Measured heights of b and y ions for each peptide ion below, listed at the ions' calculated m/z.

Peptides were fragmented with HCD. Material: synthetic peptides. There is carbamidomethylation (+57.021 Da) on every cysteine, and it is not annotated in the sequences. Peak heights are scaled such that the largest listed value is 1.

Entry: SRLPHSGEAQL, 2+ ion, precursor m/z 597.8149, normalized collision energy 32
-----
(132.102) 0.05 (y_1)
(244.140) 0.13 (b_2)
(260.160) 0.13 (y_2)
(296.172) 0.06 (b_5++)
(331.198) 0.05 (y_3)
(339.688) 0.09 (b_6++)
(357.224) 0.17 (b_3)
(368.198) 0.09 (b_7++)
(432.720) 0.84 (b_8++)
(460.240) 0.01 (y_4)
(468.238) 0.95 (b_9++)
(517.262) 0.02 (y_5)
(532.268) 1.00 (b_10++)
(591.336) 0.48 (b_5)
(604.294) 0.05 (y_6)
(678.368) 0.14 (b_6)
(735.390) 0.08 (b_7)
(741.353) 0.05 (y_7)
(838.405) 0.08 (y_8)
(864.432) 0.36 (b_8)
(935.469) 0.45 (b_9)
(951.489) 0.03 (y_9)
(1063.528) 0.07 (b_10)
-----

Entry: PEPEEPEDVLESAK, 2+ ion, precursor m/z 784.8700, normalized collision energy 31
-----
(147.113) 0.06 (y_1)
(218.150) 0.03 (y_2)
(227.103) 0.76 (b_2)
(305.182) 0.09 (y_3)
(324.155) 0.01 (b_3)
(434.225) 0.08 (y_4)
(494.253) 0.09 (y_9++)
(547.309) 0.11 (y_5)
(558.775) 0.01 (y_10++)
(582.241) 0.09 (b_5)
(646.377) 0.11 (y_6)
(671.822) 1.00 (y_12++)
(761.404) 0.07 (y_7)
(890.447) 0.04 (y_8)
(923.363) 0.01 (b_8)
(987.499) 0.80 (y_9)
(1116.542) 0.25 (y_10)
(1245.584) 0.12 (y_11)
(1342.637) 0.46 (y_12)
(1471.680) 0.01 (y_13)
-----

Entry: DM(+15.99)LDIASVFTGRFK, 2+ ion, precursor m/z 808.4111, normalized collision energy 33
-----
(147.113) 0.04 (y_1)
(263.070) 1.00 (b_2)
(294.181) 0.03 (y_2)
(376.154) 0.25 (b_3)
(450.282) 0.02 (y_3)
(491.181) 0.70 (b_4)
(506.782) 0.02 (y_9++)
(507.304) 0.14 (y_4)
(563.324) 0.05 (y_10++)
(604.265) 0.10 (b_5)
(608.352) 0.18 (y_5)
(620.838) 0.04 (y_11++)
(675.302) 0.04 (b_6)
(677.380) 0.07 (y_12++)
(750.898) 0.04 (y_13++)
(755.420) 0.47 (y_6)
(762.334) 0.01 (b_7)
(854.488) 0.21 (y_7)
(941.520) 0.65 (y_8)
(1012.557) 0.97 (y_9)
(1125.641) 0.31 (y_10)
(1240.668) 0.32 (y_11)
(1353.753) 0.15 (y_12)
-----

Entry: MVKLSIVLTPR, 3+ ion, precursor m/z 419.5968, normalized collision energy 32
-----
(136.589) 0.01 (y_2++)
(175.119) 0.25 (y_1)
(231.116) 0.05 (b_2)
(272.172) 0.33 (y_2)
(373.219) 0.42 (y_3)
(472.295) 0.10 (b_4)
(486.303) 1.00 (y_4)
(559.327) 0.15 (b_5)
(585.372) 0.41 (y_5)
(672.411) 0.19 (b_6)
(698.456) 0.01 (y_6)
(771.480) 0.05 (b_7)
(785.488) 0.07 (y_7)
(898.572) 0.06 (y_8)
-----

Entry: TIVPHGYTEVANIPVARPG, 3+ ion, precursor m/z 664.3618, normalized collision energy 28
-----
(173.092) 0.03 (y_2)
(215.139) 0.08 (b_2)
(298.679) 0.27 (y_6++)
(314.207) 0.02 (b_3)
(329.193) 0.01 (y_3)
(400.230) 0.06 (y_4)
(499.299) 0.07 (y_5)
(499.751) 0.03 (b_9++)
(549.285) 0.03 (b_10++)
(584.803) 0.03 (b_11++)
(596.352) 1.00 (y_6)
(641.825) 0.03 (b_12++)
(698.367) 0.02 (b_13++)
(709.436) 0.02 (y_7)
(768.404) 0.01 (b_7)
(823.478) 0.05 (y_8)
(894.516) 0.02 (y_9)
(998.494) 0.07 (b_9)
(1097.563) 0.05 (b_10)
(1168.600) 0.06 (b_11)
(1282.643) 0.12 (b_12)
(1395.727) 0.03 (b_13)
-----